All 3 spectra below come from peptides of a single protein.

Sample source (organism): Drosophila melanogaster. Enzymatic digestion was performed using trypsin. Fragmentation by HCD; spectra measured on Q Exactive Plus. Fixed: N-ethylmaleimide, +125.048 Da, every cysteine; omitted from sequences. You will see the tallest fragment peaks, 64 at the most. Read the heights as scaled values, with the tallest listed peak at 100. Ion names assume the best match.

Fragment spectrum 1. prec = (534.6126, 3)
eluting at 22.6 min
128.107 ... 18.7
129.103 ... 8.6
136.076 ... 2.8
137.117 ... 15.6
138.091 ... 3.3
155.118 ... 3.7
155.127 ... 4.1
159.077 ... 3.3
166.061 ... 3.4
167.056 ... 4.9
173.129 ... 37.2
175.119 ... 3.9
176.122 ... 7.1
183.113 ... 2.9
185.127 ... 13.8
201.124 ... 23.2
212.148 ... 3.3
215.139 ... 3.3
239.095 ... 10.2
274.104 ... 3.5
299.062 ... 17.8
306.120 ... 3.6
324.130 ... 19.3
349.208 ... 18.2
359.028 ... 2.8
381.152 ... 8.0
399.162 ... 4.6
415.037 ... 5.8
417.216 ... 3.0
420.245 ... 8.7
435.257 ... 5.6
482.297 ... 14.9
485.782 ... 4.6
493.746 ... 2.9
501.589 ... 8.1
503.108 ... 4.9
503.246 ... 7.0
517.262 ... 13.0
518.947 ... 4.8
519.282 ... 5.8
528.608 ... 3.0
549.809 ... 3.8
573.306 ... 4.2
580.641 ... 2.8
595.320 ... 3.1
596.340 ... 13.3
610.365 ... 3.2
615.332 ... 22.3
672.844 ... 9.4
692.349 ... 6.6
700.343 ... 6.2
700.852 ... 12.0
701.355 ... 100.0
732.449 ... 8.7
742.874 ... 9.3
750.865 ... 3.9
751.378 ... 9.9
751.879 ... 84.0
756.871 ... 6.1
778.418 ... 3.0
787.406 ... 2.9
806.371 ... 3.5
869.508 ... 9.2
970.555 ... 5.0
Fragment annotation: y1 at 185.13; y4 at 482.30; y5 at 596.34; y6 at 732.45; y7 at 869.51; y7²⁺ at 435.26; y8 at 970.56; y8²⁺ at 485.78; y9²⁺ at 549.81; y10²⁺ at 615.33; y11²⁺ at 672.84; y12²⁺ at 701.36; y13²⁺ at 751.88; y13³⁺ at 501.59; b2 at 201.12; y12-H2O²⁺ at 692.35; y13-H2O²⁺ at 742.87; b2-H2O at 183.11; b13-H2O²⁺ at 700.34; a2 at 173.13; p-H2O³⁺ at 528.61; int TG at 159.08; int TGD at 274.10
Suggested sequence: VTGDMQTHK[+8.0142]NPSLR[+10.0083]
Probability correct: 0.99

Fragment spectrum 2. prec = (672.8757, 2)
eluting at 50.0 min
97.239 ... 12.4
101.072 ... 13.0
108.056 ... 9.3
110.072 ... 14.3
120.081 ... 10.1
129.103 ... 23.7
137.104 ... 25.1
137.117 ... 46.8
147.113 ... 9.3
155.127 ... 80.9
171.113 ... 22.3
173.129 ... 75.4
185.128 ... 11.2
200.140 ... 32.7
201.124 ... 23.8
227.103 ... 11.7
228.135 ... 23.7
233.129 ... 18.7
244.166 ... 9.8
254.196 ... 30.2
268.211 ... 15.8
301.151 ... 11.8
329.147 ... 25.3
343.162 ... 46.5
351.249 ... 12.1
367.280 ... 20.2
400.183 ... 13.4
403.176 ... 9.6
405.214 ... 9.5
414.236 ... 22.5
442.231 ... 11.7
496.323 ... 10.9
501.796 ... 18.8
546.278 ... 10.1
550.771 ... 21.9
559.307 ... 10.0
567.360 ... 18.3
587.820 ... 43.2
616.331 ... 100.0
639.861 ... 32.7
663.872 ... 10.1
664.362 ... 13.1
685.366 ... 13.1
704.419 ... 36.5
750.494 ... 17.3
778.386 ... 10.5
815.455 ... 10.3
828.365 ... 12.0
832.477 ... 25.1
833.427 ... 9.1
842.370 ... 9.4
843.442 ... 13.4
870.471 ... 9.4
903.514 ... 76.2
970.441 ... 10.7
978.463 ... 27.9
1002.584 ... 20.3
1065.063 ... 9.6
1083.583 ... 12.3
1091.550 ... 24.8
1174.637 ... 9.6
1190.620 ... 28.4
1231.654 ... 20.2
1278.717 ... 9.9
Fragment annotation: y1 at 155.13; y2 at 254.20; y3 at 367.28; y4 at 496.32; y5 at 567.36; y6 at 704.42; y7 at 832.48; y8 at 903.51; y9 at 1002.58; y9²⁺ at 501.80; y10²⁺ at 559.31; y11 at 1174.64; y11²⁺ at 587.82; y12 at 1231.65; y12²⁺ at 616.33; b2 at 171.11; b3 at 228.14; b4 at 343.16; b5 at 442.23; b8 at 778.39; b10 at 978.46; b11 at 1091.55; b11²⁺ at 546.28; b12 at 1190.62; y1-H2O at 137.12; y7-NH3 at 815.46; a3 at 200.14; a5 at 414.24; p-H2O²⁺ at 663.87; p-NH3²⁺ at 664.36; int GGDV at 329.15; immonium Q at 101.07; immonium H at 110.07
Suggested sequence: IGGDVAQHAELVK[+8.0142]
Probability correct: 0.99

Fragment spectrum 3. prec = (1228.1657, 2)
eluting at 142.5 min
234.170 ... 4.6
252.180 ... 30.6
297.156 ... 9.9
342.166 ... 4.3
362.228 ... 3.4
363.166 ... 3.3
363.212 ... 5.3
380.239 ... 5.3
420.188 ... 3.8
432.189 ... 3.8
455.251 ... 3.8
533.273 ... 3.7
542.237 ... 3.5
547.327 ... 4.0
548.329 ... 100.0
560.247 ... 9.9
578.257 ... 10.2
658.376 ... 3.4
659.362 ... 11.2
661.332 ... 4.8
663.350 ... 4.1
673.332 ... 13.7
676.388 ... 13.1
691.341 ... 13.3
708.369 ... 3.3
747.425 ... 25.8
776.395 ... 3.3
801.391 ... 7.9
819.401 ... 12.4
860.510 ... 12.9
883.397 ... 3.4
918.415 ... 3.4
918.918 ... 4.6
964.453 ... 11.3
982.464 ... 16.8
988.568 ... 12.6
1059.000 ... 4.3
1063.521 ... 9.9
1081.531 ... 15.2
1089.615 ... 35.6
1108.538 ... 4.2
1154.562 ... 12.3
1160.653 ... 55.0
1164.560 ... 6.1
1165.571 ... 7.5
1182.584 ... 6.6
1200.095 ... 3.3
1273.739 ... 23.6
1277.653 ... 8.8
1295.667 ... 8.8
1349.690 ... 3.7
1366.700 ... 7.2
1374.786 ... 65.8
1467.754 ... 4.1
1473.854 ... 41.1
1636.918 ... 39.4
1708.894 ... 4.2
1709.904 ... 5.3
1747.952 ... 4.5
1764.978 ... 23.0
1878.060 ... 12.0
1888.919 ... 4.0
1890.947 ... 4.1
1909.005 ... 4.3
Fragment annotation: y2 at 252.18; y3 at 380.24; y5 at 548.33; y6 at 676.39; y7 at 747.43; y8 at 860.51; y9 at 988.57; y10 at 1089.62; y11 at 1160.65; y12 at 1273.74; y13 at 1374.79; y14 at 1473.85; y15 at 1636.92; y16 at 1764.98; y17 at 1878.06; b4 at 363.17; b6 at 578.26; b7 at 691.34; b8 at 819.40; b9 at 982.46; b10 at 1081.53; b11 at 1182.58; b12 at 1295.67; b13 at 1366.70; b14 at 1467.75; b16 at 1708.89; y2-H2O at 234.17; y3-H2O at 362.23; y3-NH3 at 363.21; y6-NH3 at 659.36; y16-NH3 at 1747.95; b5-H2O at 432.19; b6-H2O at 560.25; b7-H2O at 673.33; b8-H2O at 801.39; b9-H2O at 964.45; b10-H2O at 1063.52; b11-H2O at 1164.56; b12-H2O at 1277.65; b18-NH3 at 1890.95; a7 at 663.35; int AQP at 297.16; int FGSQ at 420.19; int QLQY at 533.27; b11-H2O isotope at 1165.57; b16 isotope at 1709.90
Suggested sequence: SAFGSQLQYVTLATQIAQPAQPK[+8.0142]
Probability correct: 0.99

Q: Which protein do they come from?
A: Adenylyl cyclase-associated protein (capt, Q9VPX6).

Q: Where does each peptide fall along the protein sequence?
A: IGGDVAQHAELVK (383-395), SAFGSQLQYVTLATQIAQPAQPK (396-418), VTGDMQTHKNPSLR (586-599).

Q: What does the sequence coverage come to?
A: 50 of 783 residues (6%).